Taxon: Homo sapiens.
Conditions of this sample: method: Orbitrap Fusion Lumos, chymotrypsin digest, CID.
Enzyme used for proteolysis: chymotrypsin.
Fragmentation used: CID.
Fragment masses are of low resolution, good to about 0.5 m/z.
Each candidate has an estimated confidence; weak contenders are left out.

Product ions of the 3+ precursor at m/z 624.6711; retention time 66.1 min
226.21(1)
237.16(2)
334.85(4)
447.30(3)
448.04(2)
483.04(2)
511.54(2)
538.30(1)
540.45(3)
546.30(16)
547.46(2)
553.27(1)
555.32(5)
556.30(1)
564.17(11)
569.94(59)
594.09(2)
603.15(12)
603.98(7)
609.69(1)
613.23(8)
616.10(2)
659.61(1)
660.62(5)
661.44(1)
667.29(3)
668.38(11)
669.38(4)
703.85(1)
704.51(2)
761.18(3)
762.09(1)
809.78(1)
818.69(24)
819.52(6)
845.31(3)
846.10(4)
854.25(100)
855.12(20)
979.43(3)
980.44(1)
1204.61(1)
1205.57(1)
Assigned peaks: 667.29 y6 | 979.43 y10 | 1204.61 y12 | 555.32 b5 | 668.38 b6 | 334.85 b6(2+) | 447.30 b8(2+) | 660.62 b13(2+) | 761.18 b15(2+) | 818.69 b16(2+) | 854.25 b17(2+) | 569.94 b17(3+) | 603.15 y12(2+) or b12(2+) | 556.30 b5 13C | 669.38 b6 13C | 980.44 y10 13C
Ranked matches:
- RAVEVLPKAGALNSNDAF (0.99)
Modified residues: none
Chemical formula: C82H134N24O26
Calculated monoisotopic mass: 1870.9901 Da
Mass error: +0.7 ppm
Bonds covered: 8 of 17
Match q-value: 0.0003
From protein: Gelsolin (GSN, P06396)
Residues: 577-594
Observed mass: 1870.991 Da
Peptide ends: one end was not made by the enzyme